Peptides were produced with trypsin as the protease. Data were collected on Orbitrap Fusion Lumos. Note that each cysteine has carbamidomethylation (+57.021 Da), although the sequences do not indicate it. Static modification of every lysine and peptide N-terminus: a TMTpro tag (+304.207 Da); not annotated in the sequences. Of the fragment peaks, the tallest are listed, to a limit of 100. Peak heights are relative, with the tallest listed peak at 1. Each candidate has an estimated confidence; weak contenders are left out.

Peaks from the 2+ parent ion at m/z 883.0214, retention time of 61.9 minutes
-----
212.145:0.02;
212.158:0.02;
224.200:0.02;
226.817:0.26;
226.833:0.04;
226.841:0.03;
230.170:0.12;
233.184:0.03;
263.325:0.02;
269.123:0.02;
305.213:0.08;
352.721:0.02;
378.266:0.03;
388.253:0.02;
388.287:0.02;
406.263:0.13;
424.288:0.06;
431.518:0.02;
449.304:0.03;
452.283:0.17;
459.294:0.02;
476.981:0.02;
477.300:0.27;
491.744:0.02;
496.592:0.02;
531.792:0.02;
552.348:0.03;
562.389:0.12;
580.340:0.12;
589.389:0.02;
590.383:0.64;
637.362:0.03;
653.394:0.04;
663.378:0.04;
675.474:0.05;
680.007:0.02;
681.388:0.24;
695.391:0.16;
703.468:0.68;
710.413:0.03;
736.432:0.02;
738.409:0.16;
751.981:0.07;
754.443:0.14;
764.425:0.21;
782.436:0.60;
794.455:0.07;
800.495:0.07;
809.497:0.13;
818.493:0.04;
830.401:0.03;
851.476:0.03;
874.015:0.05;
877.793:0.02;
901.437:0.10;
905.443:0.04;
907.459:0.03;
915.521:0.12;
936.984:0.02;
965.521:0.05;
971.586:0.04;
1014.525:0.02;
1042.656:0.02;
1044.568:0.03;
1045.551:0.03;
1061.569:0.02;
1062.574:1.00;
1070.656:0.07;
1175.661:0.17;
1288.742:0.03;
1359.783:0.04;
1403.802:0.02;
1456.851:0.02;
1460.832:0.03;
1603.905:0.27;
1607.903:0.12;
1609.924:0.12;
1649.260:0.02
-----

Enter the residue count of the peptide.
Residue count: 11.

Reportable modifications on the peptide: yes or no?
Nope.

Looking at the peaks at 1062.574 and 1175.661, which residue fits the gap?
The gap amounts to 113.087; the matching residue is leucine or isoleucine (L/I) at residue mass 113.084.

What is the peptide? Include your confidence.
TAIIPGNVKDE [99%]

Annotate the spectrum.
{"1062.574": "y7", "703.468": "b4", "590.383": "b3", "477.300": "b2", "1175.661": "y8", "695.391": "y3", "406.263": "b1", "809.497": "b10^2", "562.389": "a3", "915.521": "PGNVKD internal", "305.213": "whole tag", "794.455": "y4", "800.495": "b10-H2O^2", "751.981": "b9^2", "1070.656": "b8", "675.474": "a4", "874.015": "precursor-H2O^2", "965.521": "y6", "1359.783": "y10", "971.586": "b7", "1044.568": "y7-H2O", "449.304": "a2", "378.266": "a1", "1288.742": "y9", "1045.551": "y7-NH3", "459.294": "b2-H2O", "1042.656": "a8", "531.792": "y7^2", "269.123": "PGN internal"}